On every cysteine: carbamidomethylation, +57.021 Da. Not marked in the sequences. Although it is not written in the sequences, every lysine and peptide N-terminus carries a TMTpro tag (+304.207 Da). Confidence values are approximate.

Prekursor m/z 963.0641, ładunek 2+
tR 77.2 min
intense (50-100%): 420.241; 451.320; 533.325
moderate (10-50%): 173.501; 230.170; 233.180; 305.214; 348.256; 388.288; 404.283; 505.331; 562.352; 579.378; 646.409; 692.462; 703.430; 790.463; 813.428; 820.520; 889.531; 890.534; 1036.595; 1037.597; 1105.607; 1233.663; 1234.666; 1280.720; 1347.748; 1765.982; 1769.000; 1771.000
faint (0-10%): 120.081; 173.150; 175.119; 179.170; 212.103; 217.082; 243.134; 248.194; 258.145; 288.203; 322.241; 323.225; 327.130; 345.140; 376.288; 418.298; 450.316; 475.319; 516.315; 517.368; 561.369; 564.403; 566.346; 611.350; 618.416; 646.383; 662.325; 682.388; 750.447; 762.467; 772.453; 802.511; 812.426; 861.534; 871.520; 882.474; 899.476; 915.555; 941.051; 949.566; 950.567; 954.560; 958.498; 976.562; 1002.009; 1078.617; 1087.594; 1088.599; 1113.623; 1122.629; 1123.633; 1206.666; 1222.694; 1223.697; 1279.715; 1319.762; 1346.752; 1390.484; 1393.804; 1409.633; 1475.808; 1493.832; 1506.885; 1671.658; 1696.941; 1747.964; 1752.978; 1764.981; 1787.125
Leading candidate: DILGSVSEQIQK
Chance of being right: 0.99
Modifications: only the fixed ones; Elemental formula: C72[13C]14H147N17[15N]4O27; Share of listed intensity explained: 60%; Cleavages seen: 11 of 11; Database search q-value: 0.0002; Protein: Calcium/calmodulin-dependent protein kinase type 1B (Pnck, O70150); Species: Rattus norvegicus; Observed mass: 1924.114 Da; Residues whose order the peaks leave open: none
Fragment matches: 420.241 -> b1, 451.320 -> y1, 533.325 -> b2, 579.378 -> y2, 305.214 -> cleaved tag, 646.409 -> b3, 1234.666 -> b9 iso1, 692.462 -> y3, 790.463 -> b5, 1233.663 -> b9, 1036.595 -> y6, 505.331 -> a2, 562.352 -> y2-NH3, 703.430 -> b4, 1105.607 -> b8, 890.534 -> b6 iso1, 1280.720 -> y9 iso1, 820.520 -> y4, 889.531 -> b6, 772.453 -> b5-H2O, 976.562 -> b7, 871.520 -> b6-H2O, 1279.715 -> y9, 618.416 -> a3, 762.467 -> a5, 950.567 -> y5 iso1, 561.369 -> y2-H2O, 1346.752 -> b10, 345.140 -> int. SEQ, 949.566 -> y5, 861.534 -> a6, 802.511 -> y4-H2O, 217.082 -> int. SE, 258.145 -> int. LGS, 1222.694 -> y8, 327.130 -> int. SEQ-H2O, 1087.594 -> b8-H2O

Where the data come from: Sample organism: Rattus norvegicus. Experimental condition: material: whole brain. Peptides were generated by digestion with trypsin. Fragmentation: HCD; instrument: Orbitrap Fusion.